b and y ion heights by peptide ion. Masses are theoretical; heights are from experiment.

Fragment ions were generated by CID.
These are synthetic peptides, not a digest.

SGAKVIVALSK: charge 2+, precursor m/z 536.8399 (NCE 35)
216.098 10 b3
222.134 1 b5++
234.145 28 y2
259.171 1 y5++
315.713 1 y6++
328.211 1 b7++
344.193 18 b4
347.229 11 y3
363.729 4 b8++
418.266 21 y4
429.295 29 y8++
443.261 43 b5
463.787 4 b10++
464.813 21 y9++
493.324 9 y10++
517.334 24 y5
556.345 15 b6
630.419 92 y6
655.414 18 b7
726.451 30 b8
729.487 100 y7
839.535 46 b9
857.582 12 y8
926.567 17 b10
928.619 2 y9
985.640 1 y10

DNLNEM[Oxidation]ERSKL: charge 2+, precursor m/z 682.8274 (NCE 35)
230.077 19 b2
260.197 3 y2
343.161 8 b3
347.229 6 y3
390.208 1 y6++
454.729 1 y7++
457.204 2 b4
503.330 32 y4
511.750 7 y8++
553.233 2 b9++
568.292 23 y9++
586.247 13 b5
617.280 29 b10++
625.314 100 y10++
632.373 11 y5
733.282 3 b6
779.408 16 y6
862.325 4 b7
908.451 15 y7
1018.426 12 b8
1022.494 27 y8
1105.458 16 b9
1135.578 3 y9
1233.553 1 b10

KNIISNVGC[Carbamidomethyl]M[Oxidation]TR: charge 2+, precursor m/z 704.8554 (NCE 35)
243.145 4 b2
276.167 4 y2
356.229 11 b3
370.165 1 y6++
385.232 1 b7++
423.202 4 y3
427.186 1 y7++
469.313 14 b4
470.702 3 y8++
527.244 3 y9++
556.345 6 b5
567.276 1 b10++
583.233 8 y4
640.254 100 y5
670.388 4 b6
739.323 16 y6
769.457 15 b7
826.478 2 b8
853.365 19 y7
940.398 67 y8
986.509 2 b9
1053.482 35 y9
1133.544 2 b10
1166.566 16 y10
1234.592 2 b11
1280.609 20 y11

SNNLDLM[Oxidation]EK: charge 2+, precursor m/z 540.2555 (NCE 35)
202.082 27 b2
268.641 1 y4++
276.155 10 y2
316.125 14 b3
326.155 1 y5++
423.191 22 y3
429.209 32 b4
439.718 11 y7++
496.740 6 y8++
536.275 2 y4
651.302 100 y5
657.320 5 b6
764.386 38 y6
804.356 5 b7
878.429 56 y7
933.398 5 b8
992.472 1 y8

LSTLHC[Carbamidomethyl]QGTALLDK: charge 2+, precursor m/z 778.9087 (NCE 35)
262.140 13 y2
302.171 3 b3
359.211 1 y7++
375.224 18 y3
415.255 3 b4
423.240 1 y8++
449.216 1 b8++
488.308 18 y4
503.255 3 y9++
535.258 6 b10++
552.314 24 b5
559.345 13 y5
571.785 76 y10++
591.800 4 b11++
628.327 27 y11++
648.342 2 b12++
660.393 6 y6
678.851 50 y12++
705.856 6 b13++
712.345 17 b6
717.414 31 y7
722.367 28 y13++
840.403 25 b7
845.473 19 y8
897.425 9 b8
998.472 9 b9
1005.503 100 y9
1069.510 24 b10
1142.562 72 y10
1182.594 35 b11
1255.646 6 y11
1295.678 32 b12
1356.694 2 y12
1410.705 25 b13
1443.726 1 y13

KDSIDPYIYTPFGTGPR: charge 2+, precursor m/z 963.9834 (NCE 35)
272.172 1 y2
329.193 1 y3
331.161 1 b3
430.241 1 y4
444.245 2 b4
487.262 2 y5
498.251 1 y9++
548.271 1 b9++
559.272 46 b5
598.795 1 b10++
634.331 1 y6
636.325 1 y11++
647.322 1 b11++
656.325 1 b6
684.851 2 y12++
731.383 18 y7
742.364 1 y13++
749.367 1 b13++
798.906 1 y14++
819.388 4 b7
832.431 14 y8
842.422 1 y15++
876.928 1 b16++
899.936 1 y16++
932.472 17 b8
995.495 28 y9
1095.536 7 b9
1108.579 8 y10
1196.583 6 b10
1271.642 3 y11
1293.636 1 b11
1368.695 100 y12
1440.705 1 b12
1483.722 10 y13
1497.726 1 b13
1596.806 1 y14
1598.774 1 b14
1655.795 1 b15
1683.838 2 y15
1752.848 1 b16
1798.865 2 y16

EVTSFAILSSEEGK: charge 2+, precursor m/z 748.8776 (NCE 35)
229.118 1 b2
330.166 2 b3
333.177 6 y3
375.187 1 y7++
417.198 4 b4
462.219 14 y4
467.248 1 y9++
540.782 2 y10++
549.251 34 y5
564.266 15 b5
584.298 1 y11++
634.822 57 y12++
635.304 57 b6
636.284 68 y6
684.356 3 y13++
749.368 1 y7
861.472 23 b8
862.452 64 y8
933.489 100 y9
948.504 13 b9
1035.536 6 b10
1080.557 25 y10
1164.578 3 b11
1167.589 15 y11
1268.637 19 y12
1293.621 6 b12
1350.642 1 b13

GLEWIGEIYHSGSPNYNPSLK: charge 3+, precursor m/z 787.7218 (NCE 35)
260.197 1 y2
300.155 3 b3
347.229 1 y3
361.198 1 y6++
418.219 1 y7++
444.282 6 y4
466.745 29 y8++
486.235 13 b4
510.261 3 y9++
538.772 1 y10++
558.325 5 y5
582.288 3 y11++
599.319 33 b5
599.798 33 b10++
643.314 1 b11++
656.340 4 b6
715.341 12 b13++
721.388 5 y6
763.867 1 b14++
835.431 4 y7
853.413 9 y15++
881.923 100 y16++
898.467 6 b8
932.484 25 y8
1007.968 1 b18++
1019.516 2 y9
1061.530 5 b9
1076.537 2 y10
1152.568 1 y20++
1163.569 3 y11
1198.589 2 b10
1285.621 1 b11
1300.628 1 y12
1342.643 2 b12
1429.675 11 b13
1463.691 1 y13
1576.775 1 y14
1803.834 1 b16
1917.877 1 b17

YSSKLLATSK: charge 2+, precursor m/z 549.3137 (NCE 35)
234.145 15 y2
251.103 16 b2
260.160 1 y5++
290.160 1 b5++
335.193 19 y3
338.135 1 b3
380.750 5 y7++
382.221 1 b7++
406.230 42 y4
424.266 69 y8++
466.230 10 b4
467.782 72 y9++
476.261 2 b9++
519.314 61 y5
579.314 22 b5
632.398 100 y6
692.398 29 b6
760.493 29 y7
763.435 21 b7
847.525 79 y8
864.483 21 b8
934.557 19 y9
951.515 17 b9

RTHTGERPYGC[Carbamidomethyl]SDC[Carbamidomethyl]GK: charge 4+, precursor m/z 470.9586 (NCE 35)
147.113 4 y1
166.092 1 b4+++
185.100 1 b5+++
198.111 7 b3++
204.134 7 y2
228.114 1 b6+++
240.100 2 y4++
248.635 9 b4++
258.156 6 b2
277.146 2 b5++
280.147 1 b7+++
283.616 4 y5++
312.498 2 b8+++
341.667 2 b6++
363.631 8 y6++
364.165 100 y3
392.142 6 y7++
395.215 33 b3
400.503 5 y10+++
419.718 9 b7++
439.204 38 b11+++
443.517 26 y11+++
468.214 1 b12+++
468.244 1 b8++
479.192 15 y4
496.207 38 y13+++
496.263 38 b4
506.557 52 b13+++
522.200 6 y9++
549.776 7 b9++
553.284 13 b5
559.900 10 b14+++
566.224 36 y5
578.286 26 b10++
578.907 26 b15+++
600.250 14 y10++
658.302 52 b11++
664.772 17 y11++
682.327 1 b6
693.282 82 y12++
701.818 6 b12++
726.255 9 y6
743.806 29 y13++
759.331 8 b13++
783.276 6 y7
812.336 1 y14++
838.428 1 b7
839.346 1 b14++
862.859 1 y15++
867.857 1 b15++
946.339 1 y8
1043.392 2 y9

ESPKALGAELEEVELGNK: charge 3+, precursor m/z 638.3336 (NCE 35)
216.134 1 y4++
217.082 1 b2
257.137 1 b5++
261.156 20 y2
280.656 1 y5++
313.679 2 b6++
314.135 1 b3
318.177 44 y3
330.190 2 y6++
342.190 1 b7++
377.708 2 b8++
394.711 3 y7++
431.261 53 y4
442.230 11 b4
459.232 9 y8++
498.772 30 b10++
513.267 1 b5
515.774 22 y9++
560.304 67 y5
563.293 43 b11++
580.296 4 y10++
615.814 2 y11++
627.814 82 b12++
644.325 1 y12++
659.372 54 y6
677.348 42 b13++
683.372 2 b7
700.867 1 y13++
736.386 21 y14++
741.870 94 b14++
754.409 9 b8
788.415 62 y7
798.412 100 b15++
800.433 2 y15++
826.923 64 b16++
848.959 13 y16++
883.452 47 b9
883.944 47 b17++
892.475 1 y17++
917.457 40 y8
996.536 11 b10
1030.542 6 y9
1125.579 4 b11
1159.584 1 y10
1254.621 1 b12
1287.643 1 y12
1482.732 1 b14

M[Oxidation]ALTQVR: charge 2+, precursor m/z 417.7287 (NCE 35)
175.119 9 y1
219.080 50 b2
252.150 1 y4++
274.187 12 y2
308.692 4 y5++
332.164 48 b3
344.211 4 y6++
402.246 21 y3
433.212 5 b4
503.294 100 y4
561.270 4 b5
616.378 66 y5
660.339 5 b6
687.415 10 y6

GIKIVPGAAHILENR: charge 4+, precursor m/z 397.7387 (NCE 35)
145.085 1 y2++
171.113 1 b2
175.119 1 y1
206.650 1 b4++
209.606 1 y3++
256.184 4 b5++
261.149 1 y6+++
266.148 1 y4++
289.162 1 y2
299.208 1 b3
304.710 4 b6++
308.507 1 y8+++
315.527 1 b10+++
322.690 1 y5++
327.514 1 y9+++
333.221 1 b7++
353.222 1 b11+++
359.865 100 y10+++
368.739 1 b8++
390.917 1 b12+++
392.888 1 y11+++
412.292 4 b4
418.204 1 y3
426.738 2 y7++
430.582 1 y12+++
433.931 1 b13+++
462.257 3 y8++
490.767 16 y9++
511.360 27 b5
529.329 1 b11++
531.289 1 y4
539.294 29 y10++
585.872 1 b12++
588.828 1 y11++
608.413 1 b6
644.373 1 y5
645.370 1 y12++
650.393 1 b13++
665.434 1 b7
709.417 1 y13++
736.472 1 b8
781.432 1 y6
852.469 1 y7
944.568 1 b10
1077.580 1 y10